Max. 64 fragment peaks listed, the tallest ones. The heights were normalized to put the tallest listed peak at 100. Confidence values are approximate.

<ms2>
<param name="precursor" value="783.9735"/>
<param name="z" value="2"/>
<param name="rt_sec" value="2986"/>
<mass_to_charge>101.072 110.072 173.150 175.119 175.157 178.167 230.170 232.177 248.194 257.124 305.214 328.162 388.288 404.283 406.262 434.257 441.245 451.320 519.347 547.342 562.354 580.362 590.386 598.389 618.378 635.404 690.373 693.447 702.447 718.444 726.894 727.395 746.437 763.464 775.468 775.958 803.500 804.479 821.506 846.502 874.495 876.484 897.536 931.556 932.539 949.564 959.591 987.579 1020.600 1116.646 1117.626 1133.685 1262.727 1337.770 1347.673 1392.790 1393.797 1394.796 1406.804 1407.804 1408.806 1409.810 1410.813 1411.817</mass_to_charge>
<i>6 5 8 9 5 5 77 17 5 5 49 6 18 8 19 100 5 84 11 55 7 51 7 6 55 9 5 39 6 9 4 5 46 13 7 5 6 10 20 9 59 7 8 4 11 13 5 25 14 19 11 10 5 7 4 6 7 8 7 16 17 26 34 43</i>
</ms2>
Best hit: (+304.21)-ELAQQIEK(+304.21)
Match probability: 99%
Also possible: none found
Modified residues: a TMTpro tag on the N-terminus and a TMTpro tag on K8
Calculated mass: 1565.9274 Da
Intensity explained: 63%
Bond coverage: 7 of 7
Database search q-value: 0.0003
Observed mass: 1565.932 Da
Stretches of unproven order: none
Interpreted peaks: 101.072 -> immonium Q, 257.124 -> int QQ, 305.214 -> cleaved tag, 328.162 -> int AQQ, 406.262 -> a1, 434.257 -> b1, 441.245 -> int LAQQ, 451.320 -> y1, 519.347 -> a2, 547.342 -> b2, 562.354 -> y2-18, 580.362 -> y2, 590.386 -> a3, 618.378 -> b3, 693.447 -> y3, 718.444 -> a4, 746.437 -> b4, 803.500 -> y4-18, 804.479 -> y4-17, 821.506 -> y4, 846.502 -> a5, 874.495 -> b5, 931.556 -> y5-18, 932.539 -> y5-17, 949.564 -> y5, 959.591 -> a6, 987.579 -> b6, 1020.600 -> y6, 1133.685 -> y7

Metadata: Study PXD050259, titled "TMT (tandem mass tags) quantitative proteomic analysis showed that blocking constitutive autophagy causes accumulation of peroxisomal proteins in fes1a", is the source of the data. The sample material stems from Arabidopsis thaliana. Cleaved with trypsin. Acquisition details: instrument Q Exactive HF, fragmentation HCD.